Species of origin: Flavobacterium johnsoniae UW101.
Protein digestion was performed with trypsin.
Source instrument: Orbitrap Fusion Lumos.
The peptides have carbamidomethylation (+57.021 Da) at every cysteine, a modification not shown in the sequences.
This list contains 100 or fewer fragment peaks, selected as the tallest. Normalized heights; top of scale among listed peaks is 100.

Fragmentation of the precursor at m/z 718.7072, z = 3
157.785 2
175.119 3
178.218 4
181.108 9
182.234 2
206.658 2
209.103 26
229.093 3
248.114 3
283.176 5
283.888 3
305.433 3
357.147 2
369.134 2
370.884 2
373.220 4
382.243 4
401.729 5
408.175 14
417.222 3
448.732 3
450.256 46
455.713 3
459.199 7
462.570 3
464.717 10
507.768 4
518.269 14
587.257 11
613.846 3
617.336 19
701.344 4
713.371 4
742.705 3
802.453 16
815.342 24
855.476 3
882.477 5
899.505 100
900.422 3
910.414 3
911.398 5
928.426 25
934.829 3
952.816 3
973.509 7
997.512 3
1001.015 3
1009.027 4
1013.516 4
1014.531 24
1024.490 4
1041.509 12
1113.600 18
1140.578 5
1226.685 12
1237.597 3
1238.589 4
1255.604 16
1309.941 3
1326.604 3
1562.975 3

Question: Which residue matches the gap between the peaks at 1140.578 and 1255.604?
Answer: For a gap of 115.026, the match is aspartate (D), with residue mass 115.027.

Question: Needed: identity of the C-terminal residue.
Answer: Arginine, i.e. R.

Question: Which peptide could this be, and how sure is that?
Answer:
1) HASYQNNLLVDPGKVTNQR (99%)

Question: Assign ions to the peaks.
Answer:
mz,ion
175.119,y1
181.108,a2
209.103,b2
229.093,int NN
283.176,int PGK
373.220,y6(2+)
382.243,int PGKV
401.729,y7(2+)
408.175,b7(2+)
417.222,y3
450.256,y8(2+)
455.713,b8-18(2+)
459.199,b4
464.717,b8(2+)
507.768,y9(2+)
518.269,y4
587.257,b5
613.846,y11(2+)
617.336,y5
802.453,y7
815.342,b7
882.477,y8-17
899.505,y8
910.414,b8-18
911.398,b8-17
928.426,b8
973.509,y17(2+)
997.512,y9-17
1009.027,y18(2+)
1013.516,a9
1014.531,y9
1024.490,b9-17
1041.509,b9
1113.600,y10
1140.578,b10
1226.685,y11
1237.597,b11-18
1238.589,b11-17
1255.604,b11

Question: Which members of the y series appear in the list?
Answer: y1, y3, y4, y5, y6, y7, y8, y9, y10, y11, y17 and y18.

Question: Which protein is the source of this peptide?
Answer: Uncharacterized protein (Fjoh_3246, A5FEV3), residues 1206 to 1224.